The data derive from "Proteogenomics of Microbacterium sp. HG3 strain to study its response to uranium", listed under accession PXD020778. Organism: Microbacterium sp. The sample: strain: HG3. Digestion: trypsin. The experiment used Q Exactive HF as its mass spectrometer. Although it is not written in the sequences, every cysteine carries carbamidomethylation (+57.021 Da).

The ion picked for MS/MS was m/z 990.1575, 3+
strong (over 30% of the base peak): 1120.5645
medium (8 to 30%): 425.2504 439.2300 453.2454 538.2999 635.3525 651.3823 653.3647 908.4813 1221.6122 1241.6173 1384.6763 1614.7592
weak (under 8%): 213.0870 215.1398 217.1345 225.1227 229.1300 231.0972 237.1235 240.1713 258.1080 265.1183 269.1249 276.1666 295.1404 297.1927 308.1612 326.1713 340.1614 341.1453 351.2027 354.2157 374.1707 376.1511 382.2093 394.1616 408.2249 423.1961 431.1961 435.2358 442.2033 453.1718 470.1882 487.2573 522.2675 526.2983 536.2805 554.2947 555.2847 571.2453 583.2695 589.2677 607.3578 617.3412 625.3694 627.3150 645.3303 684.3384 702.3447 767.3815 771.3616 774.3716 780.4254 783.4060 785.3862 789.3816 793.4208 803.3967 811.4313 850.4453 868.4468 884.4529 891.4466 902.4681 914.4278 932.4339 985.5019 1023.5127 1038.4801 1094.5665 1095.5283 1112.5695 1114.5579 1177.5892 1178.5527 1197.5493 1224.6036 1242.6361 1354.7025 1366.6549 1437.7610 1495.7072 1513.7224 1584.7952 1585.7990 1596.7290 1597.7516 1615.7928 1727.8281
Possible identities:
1. AGGPGITVGTGPFELTEYTPDQEIVYTR, probability 0.99
PTMs: none | Theoretical neutral mass: 2967.4502 Da | Mass error: +0.2 ppm | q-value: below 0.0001 | Order not shown by the fragments: A1-G5, G9-T10, P12-F13, T27-R28
Explained peaks: y2 +TR (276.1666), y3 +Y (439.2300), y4 +V (538.2999), y5 +I (651.3823), y6 +E (780.4254), y7 +Q (908.4813), y8 +D (1023.5127), y9 +P (1120.5645), y10 +T (1221.6122), y11 +Y (1384.6763), y12 +E (1513.7224), y13 +T (1614.7592), b5 (340.1614), b6 +I (453.2454), b7 +T (554.2947), b8 +V (653.3647), b10 +GT (811.4313), b11 +G (868.4468), b13 +PF (1112.5695), b14 +E (1241.6173), b15 +L (1354.7025), b17 +TE (1584.7952), y11-H2O (1366.6549), y12-H2O (1495.7072), y13-NH3 (1597.7516), b6-H2O (435.2358), b7-H2O (536.2805), b8-H2O (635.3525), b10-H2O (793.4208), b11-H2O (850.4453), b13-H2O (1094.5665), a6 (425.2504), a7 (526.2983), a8 (625.3694), int PD (213.0870), int IT (215.1398), int TE (231.0972), int YT-CO (237.1235), int QE (258.1080), int YT (265.1183), int GGPG (269.1249), int PDQ (341.1453), int PFE (374.1707), int TEY-H2O (376.1511), int TEY (394.1616), int GPFE (431.1961), int PDQE (470.1882), int PFEL (487.2573), int PDQEI (583.2695), b17 13C (1585.7990)